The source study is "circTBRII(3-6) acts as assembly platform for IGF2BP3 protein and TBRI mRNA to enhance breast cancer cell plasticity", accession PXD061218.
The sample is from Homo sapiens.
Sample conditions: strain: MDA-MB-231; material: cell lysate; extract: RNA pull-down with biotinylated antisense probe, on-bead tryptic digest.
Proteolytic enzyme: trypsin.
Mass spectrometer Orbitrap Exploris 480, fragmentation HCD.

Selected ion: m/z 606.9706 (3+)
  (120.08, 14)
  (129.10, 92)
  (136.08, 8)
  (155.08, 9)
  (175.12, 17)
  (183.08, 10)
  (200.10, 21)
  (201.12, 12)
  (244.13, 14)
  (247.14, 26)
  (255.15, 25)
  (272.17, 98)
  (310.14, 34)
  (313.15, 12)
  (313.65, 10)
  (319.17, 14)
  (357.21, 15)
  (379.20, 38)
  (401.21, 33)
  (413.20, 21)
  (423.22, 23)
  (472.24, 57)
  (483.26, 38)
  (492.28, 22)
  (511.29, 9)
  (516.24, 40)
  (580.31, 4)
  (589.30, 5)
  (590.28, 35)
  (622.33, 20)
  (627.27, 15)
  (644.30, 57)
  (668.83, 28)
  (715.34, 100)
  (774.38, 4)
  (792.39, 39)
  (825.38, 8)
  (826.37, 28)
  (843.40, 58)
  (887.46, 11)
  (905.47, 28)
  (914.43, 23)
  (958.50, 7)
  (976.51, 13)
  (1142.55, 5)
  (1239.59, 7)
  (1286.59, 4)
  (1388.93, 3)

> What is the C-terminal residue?
Arginine, i.e. R.

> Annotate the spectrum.
y1 175.12; y2 272.17; y3 401.21; y4 516.24; y5 644.30; y6 715.34; y7 843.40; y8 914.43; y10 1142.55; y11 1239.59; y12++ 668.83; b5 483.26; b6 580.31; b8 792.39; b9 905.47; b10 976.51; y2-NH3 255.15; y5-NH3 627.27; y5-H2O++ 313.65; y7-H2O 825.38; y7-NH3 826.37; y7-H2O++ 413.20; b8-H2O 774.38; b9-H2O 887.46; b10-H2O 958.50; int. GP 155.08; int. AQ 200.10; int. PPD 310.14; int. PSQ 313.15; int. PPDL 423.22

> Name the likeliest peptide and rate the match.
LGPSQPPDLAQAQDEPR
Estimated confidence: 99%

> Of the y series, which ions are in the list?
y1, y2, y3, y4, y5, y6, y7, y8, y10, y11 and y12.